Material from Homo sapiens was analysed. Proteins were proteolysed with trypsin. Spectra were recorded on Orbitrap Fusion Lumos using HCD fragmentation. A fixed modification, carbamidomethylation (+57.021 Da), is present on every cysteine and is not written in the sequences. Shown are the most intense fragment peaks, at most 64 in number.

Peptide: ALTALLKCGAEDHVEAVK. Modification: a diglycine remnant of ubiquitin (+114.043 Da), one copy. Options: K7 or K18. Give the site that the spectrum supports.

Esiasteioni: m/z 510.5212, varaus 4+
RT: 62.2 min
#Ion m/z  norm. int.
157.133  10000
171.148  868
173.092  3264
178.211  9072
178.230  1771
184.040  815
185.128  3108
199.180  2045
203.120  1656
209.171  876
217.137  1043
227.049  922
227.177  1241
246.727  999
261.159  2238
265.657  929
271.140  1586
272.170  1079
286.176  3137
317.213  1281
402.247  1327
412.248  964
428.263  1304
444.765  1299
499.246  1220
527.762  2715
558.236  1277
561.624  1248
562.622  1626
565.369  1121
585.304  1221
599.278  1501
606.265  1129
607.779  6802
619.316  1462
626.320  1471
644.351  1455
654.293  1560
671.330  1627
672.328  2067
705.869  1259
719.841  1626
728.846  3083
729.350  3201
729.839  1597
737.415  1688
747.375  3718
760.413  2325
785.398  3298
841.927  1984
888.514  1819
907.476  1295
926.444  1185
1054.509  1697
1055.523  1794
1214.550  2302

So it is K7: ALTALLK[GG]CGAEDHVEAVK. K7 fits y10++ at 527.762, y11++ at 607.779 and y11+ at 1214.550; the alternative, K18, fails to.

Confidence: 0.99
Fragment assignments:
157.133 → a2+
607.779 → y11++
785.398 → y13++
173.092 → internal TA
729.350 → y12++ iso1
286.176 → b3+
185.128 → b2+
728.846 → y12++
527.762 → y10++
1214.550 → y11+
199.180 → internal LL-CO
841.927 → y14++
1054.509 → y10+
719.841 → y12-H2O++
317.213 → y3+
561.624 → y14+++
227.177 → internal LL
585.304 → y15+++
499.246 → y9++
926.444 → y8+
565.369 → b6-H2O+